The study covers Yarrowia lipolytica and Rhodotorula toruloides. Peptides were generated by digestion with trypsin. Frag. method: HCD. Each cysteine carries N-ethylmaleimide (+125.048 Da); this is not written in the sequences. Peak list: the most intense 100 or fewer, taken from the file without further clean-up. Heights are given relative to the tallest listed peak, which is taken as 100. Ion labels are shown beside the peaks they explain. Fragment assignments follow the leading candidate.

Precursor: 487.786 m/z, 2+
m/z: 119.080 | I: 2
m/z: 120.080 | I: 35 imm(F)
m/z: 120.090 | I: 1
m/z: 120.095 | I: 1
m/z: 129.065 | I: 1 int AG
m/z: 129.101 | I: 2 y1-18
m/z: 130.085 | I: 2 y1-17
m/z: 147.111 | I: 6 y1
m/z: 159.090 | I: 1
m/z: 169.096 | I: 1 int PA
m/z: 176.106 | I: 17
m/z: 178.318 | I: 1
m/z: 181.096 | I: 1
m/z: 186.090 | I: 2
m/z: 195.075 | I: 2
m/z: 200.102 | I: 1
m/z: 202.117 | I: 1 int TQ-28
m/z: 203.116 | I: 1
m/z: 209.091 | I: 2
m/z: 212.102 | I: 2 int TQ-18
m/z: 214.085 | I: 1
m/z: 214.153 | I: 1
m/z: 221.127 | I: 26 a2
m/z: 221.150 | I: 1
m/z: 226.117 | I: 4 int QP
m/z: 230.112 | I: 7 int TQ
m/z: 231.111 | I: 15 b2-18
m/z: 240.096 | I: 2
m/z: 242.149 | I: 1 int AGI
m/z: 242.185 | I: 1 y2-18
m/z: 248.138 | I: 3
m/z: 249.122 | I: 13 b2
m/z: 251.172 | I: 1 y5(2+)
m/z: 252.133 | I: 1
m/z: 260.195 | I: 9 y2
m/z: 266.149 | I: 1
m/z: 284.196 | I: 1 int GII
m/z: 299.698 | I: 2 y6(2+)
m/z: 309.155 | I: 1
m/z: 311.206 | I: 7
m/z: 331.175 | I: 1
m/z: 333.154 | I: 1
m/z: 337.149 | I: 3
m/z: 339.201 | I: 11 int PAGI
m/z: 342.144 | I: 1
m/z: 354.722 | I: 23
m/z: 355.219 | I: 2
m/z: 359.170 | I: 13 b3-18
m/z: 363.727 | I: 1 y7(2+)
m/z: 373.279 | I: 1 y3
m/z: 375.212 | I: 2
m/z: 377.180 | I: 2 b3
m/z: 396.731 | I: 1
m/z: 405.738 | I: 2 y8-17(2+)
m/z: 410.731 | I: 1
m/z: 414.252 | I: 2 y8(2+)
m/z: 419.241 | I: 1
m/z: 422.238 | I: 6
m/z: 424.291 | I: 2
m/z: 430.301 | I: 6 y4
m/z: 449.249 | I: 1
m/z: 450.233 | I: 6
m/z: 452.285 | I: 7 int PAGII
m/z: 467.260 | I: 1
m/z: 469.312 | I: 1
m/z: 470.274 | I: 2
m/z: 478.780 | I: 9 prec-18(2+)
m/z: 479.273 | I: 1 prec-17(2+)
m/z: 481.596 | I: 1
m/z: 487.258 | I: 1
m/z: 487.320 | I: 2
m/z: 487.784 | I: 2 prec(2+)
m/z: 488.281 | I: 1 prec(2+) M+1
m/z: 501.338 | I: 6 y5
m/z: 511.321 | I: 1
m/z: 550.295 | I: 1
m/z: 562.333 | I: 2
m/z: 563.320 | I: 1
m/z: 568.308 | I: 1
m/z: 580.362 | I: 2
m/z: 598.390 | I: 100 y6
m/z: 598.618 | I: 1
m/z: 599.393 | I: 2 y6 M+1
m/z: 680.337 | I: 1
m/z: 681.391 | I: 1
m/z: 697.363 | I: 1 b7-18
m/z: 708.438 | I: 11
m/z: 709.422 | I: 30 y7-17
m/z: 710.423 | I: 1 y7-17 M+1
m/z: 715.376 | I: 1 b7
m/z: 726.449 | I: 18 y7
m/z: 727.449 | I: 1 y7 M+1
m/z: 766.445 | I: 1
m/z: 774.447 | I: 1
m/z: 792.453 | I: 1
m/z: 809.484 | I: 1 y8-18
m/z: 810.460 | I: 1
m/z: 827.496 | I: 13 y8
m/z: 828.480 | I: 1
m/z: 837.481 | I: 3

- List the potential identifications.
  FTQPAGIIK [very high, 99%]

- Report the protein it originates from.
  Sulfide:quinone oxidoreductase, mitochondrial (Rt10032_c17g5828, A0A511KN89, Rhodotorula toruloides), residues 189 to 197; it is shared, with other genes numbering 3.